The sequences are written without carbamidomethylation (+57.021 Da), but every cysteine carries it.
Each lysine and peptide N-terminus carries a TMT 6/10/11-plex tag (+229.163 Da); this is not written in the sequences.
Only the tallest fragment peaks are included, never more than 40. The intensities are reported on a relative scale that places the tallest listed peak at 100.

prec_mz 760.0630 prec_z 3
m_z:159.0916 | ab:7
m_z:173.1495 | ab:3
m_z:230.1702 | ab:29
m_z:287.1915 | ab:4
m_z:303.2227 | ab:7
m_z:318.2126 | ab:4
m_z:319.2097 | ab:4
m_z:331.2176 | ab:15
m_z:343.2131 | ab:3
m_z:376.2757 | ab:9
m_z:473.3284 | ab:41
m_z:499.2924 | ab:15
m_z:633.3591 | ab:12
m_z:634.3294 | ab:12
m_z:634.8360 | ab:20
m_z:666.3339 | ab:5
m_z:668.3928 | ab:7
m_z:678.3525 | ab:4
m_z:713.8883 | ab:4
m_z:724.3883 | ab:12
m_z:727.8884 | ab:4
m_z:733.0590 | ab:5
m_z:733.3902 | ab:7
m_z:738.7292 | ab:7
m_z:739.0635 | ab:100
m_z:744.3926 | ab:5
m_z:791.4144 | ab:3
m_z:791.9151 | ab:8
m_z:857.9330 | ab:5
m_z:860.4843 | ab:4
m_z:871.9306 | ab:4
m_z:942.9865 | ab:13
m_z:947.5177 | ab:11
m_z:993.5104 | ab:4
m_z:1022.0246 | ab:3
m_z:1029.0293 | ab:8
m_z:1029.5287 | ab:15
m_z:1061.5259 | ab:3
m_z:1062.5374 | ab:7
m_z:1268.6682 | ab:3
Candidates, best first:
1. TPTRPM(ox)WTDSVQCPK 99%
Modifications: oxidation on M6 | Elemental formula: C93[13C]8H162N24[15N]2O29S2 | Explained intensity: 38% | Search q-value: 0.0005 | From protein: Scavenger receptor cysteine-rich type 1 protein M130 (Cd163, A0A0G2JVY2) | Organism: Rattus norvegicus | Precursor neutral mass: 2277.167 Da | Residues whose order the peaks leave open: P2-R4, P5-T8, V11-Q12
Ions assigned:
376.28  y1+ +K
473.33  y2+ +P
633.36  y3+ +C
860.48  y5+ +VQ
947.52  y6+ +S
1062.54  y7+ +D
331.22  b1+ +T
343.21  b4++ +PTR
666.33  b9++
744.39  y4-NH3+
668.39  b4-NH3+
303.22  a1+
738.73  precursor-CH4SO+++
159.09  imm(W)
230.17  intact tag

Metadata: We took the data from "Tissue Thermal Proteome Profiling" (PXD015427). Organism of origin: Rattus norvegicus. Proteolytic enzyme: trypsin. The peptide ions were fragmented by HCD; the mass spectrometer was Q Exactive.